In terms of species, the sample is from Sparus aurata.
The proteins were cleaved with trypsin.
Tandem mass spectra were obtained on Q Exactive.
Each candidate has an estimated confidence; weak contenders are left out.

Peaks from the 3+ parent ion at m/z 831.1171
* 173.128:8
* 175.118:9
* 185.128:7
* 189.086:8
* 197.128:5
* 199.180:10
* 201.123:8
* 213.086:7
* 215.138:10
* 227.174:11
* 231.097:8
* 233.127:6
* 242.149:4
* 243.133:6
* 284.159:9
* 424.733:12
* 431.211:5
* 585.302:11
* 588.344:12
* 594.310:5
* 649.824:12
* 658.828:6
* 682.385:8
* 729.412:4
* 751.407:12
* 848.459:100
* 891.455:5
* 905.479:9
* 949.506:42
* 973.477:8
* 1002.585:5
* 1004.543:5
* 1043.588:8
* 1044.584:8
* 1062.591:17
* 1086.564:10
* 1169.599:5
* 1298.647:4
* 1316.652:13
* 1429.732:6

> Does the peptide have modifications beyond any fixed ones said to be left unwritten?
Negative.

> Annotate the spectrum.
y7 848.459
y8 949.506
y9 1062.591
b12 1316.652
b12-H2O 2+ 649.824
y7 2+ 424.733
y6 751.407
y5 588.344
b11-H2O 2+ 585.302
LL internal 227.174
LT internal 215.138
LL-CO internal 199.180
b10 1086.564
b3-H2O 284.159
y1 175.118
TE internal 231.097
y9-H2O 1044.584
SL-CO internal 173.128
b9 973.477
SL internal 201.123
b2 189.086
TE-H2O internal 213.086
LE internal 243.133
b12 2+ 658.828
b13 1429.732
b4 431.211
b11 2+ 594.310
LT-H2O internal 197.128
b11-H2O 1169.599
b7 729.412
b12-H2O 1298.647
QI internal 242.149

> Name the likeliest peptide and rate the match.
TSLEGKIDELTELLTPYATQIR
Confidence in the match: 99%
Close rivals: none

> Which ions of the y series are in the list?
y1, y5, y6, y7, y8 and y9.

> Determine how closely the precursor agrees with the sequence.
A theoretical m/z of 831.1145 puts the error at +3.1 ppm.

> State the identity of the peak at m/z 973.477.
The m/z 973.477 peak is b9, meaning the first 9 residues (TSLEGKIDE), charge 1+.

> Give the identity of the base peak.
The identity of the m/z 848.459 peak is y7: the last 7 residues (PYATQIR), charge 1+.